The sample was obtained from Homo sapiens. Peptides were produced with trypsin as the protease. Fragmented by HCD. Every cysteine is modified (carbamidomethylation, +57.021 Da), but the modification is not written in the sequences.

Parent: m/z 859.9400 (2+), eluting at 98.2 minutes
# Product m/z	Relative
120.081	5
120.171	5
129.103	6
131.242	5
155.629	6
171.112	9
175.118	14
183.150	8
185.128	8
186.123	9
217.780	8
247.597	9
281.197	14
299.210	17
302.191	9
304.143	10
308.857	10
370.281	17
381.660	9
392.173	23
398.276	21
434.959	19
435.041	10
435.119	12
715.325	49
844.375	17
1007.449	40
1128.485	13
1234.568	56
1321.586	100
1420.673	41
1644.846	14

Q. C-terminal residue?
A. R, arginine.

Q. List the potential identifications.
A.
#1 KGLVSGGLYESHVGCR (99%)

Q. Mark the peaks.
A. [(171.112, "int(GL)"), (175.118, "y1+"), (186.123, "b2+"), (281.197, "b3-H2O+"), (299.210, "b3+"), (370.281, "a4+"), (392.173, "y3+"), (398.276, "b4+"), (715.325, "y6+"), (844.375, "y7+"), (1007.449, "y8+"), (1234.568, "y11+"), (1321.586, "y12+"), (1420.673, "y13+")]

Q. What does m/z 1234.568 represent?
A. m/z 1234.568 = y11+; the last 11 residues (GGLYESHVGCR), charge 1+.

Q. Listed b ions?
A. b2, b3 and b4.

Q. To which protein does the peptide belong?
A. Cathepsin B (CTSB, P07858), residues 165 to 180.